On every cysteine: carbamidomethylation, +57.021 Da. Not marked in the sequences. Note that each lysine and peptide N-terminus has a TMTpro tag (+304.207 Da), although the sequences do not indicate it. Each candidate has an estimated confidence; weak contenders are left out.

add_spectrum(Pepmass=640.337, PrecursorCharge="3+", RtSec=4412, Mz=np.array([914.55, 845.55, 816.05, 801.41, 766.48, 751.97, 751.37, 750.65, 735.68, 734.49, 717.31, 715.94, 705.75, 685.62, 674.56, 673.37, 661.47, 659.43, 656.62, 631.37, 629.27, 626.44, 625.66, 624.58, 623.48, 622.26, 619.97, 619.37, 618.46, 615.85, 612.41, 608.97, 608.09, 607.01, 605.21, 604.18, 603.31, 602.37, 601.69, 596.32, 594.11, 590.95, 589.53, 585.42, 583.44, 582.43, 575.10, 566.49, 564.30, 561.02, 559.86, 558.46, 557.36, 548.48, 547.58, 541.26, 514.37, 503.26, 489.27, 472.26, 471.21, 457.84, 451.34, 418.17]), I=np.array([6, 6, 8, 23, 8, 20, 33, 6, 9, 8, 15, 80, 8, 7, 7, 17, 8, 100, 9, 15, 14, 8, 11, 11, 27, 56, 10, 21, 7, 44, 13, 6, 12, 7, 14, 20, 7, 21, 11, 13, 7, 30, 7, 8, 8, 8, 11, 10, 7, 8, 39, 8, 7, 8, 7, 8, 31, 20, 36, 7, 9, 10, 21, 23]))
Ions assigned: 418.17: y3 +ENR, 489.27: y4 +A, 602.37: y5 +I, 673.37: y6 +A, 801.41: y7 +Q, 914.55: y8 +I, 457.84: y8^2, 601.69: y10^2 +QC, 717.31: b4, 845.55: b5 +Q, 559.86: b7^2 +CI, 659.43: b9^2 +QA, 715.94: b10^2 +I, 751.37: b11^2 +A, 816.05: b12^2 +E, 471.21: y4-18, 603.31: y5 13C, 674.56: y6 13C
Possible sequences:
#1 DSPIQCIQAIAENR (prob. 99%)
Modified residues: only the fixed ones
Elemental formula: C74[13C]7H136N22[15N]2O27S
Monoisotopic mass: 1917.9903 Da
Protein match: Lactotransferrin (LTF, P02788)
Location: 59-72
Organism: Homo sapiens
Order not fixed by the main ion series: D1-I4, N13-R14

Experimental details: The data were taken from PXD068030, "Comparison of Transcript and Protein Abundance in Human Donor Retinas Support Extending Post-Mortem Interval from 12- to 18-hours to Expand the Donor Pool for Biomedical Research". Species: Homo sapiens. Recorded for this sample: material: retina (macular punch inferior to fovea); mixed in multiplex: post-mortem interval 12 h and 18 h, 7 donors; fraction: high pH fraction 24% acetonitrile. Digest: trypsin. Peptides were fragmented with CID and the spectra were recorded on Orbitrap Eclipse. Fragment m/z values are accurate only to about 0.5.